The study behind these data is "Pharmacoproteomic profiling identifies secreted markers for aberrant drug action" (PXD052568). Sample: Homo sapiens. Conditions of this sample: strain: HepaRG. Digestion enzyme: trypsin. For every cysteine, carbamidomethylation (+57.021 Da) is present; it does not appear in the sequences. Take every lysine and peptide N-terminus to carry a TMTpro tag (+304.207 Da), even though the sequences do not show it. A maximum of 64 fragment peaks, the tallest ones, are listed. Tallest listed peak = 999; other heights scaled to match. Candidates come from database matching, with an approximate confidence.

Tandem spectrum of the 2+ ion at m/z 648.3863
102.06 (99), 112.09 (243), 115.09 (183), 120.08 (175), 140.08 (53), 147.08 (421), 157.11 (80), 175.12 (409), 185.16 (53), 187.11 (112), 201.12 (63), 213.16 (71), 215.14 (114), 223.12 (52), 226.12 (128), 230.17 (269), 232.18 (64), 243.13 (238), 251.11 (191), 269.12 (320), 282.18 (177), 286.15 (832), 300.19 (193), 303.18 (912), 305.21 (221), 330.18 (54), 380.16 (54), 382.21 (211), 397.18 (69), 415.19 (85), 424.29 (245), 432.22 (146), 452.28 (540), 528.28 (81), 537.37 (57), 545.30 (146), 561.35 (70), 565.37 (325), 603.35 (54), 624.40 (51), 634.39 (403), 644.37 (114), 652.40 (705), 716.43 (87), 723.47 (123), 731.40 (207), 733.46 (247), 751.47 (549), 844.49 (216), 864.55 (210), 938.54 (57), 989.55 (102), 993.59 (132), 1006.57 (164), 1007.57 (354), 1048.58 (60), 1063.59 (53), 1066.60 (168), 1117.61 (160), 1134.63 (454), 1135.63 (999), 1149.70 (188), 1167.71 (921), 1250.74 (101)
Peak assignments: imm E 102.06 | imm R-17 112.09 | imm F 120.08 | y1 147.08 | int VL-28 185.16 | int SV 187.11 | int LS 201.12 | int VL 213.16 | int LE-28 215.14 | int LE 243.13 | int LSV-18 282.18 | y2-17 286.15 | int LSV 300.19 | y2 303.18 | tag ion 305.21 | y3-17 415.19 | a1 424.29 | y3 432.22 | b1 452.28 | y4-17 528.28 | a2 537.37 | y4 545.30 | b2 565.37 | a3 624.40 | b3-18 634.39 | y5 644.37 | b3 652.40 | a4 723.47 | y6 731.40 | b4-18 733.46 | b4 751.47 | y7 844.49 | b5 864.55 | b6 993.59 | b7 1149.70
Candidate: FLSVLERQ
P(correct): 0.99
Not ruled out: none found
PTMs: only the fixed ones | Chemical formula: C53[13C]7H99N13[15N]2O16 | Bond coverage: 7 of 7 | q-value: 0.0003 | From protein: Epoxide hydrolase 1 (EPHX1, P07099)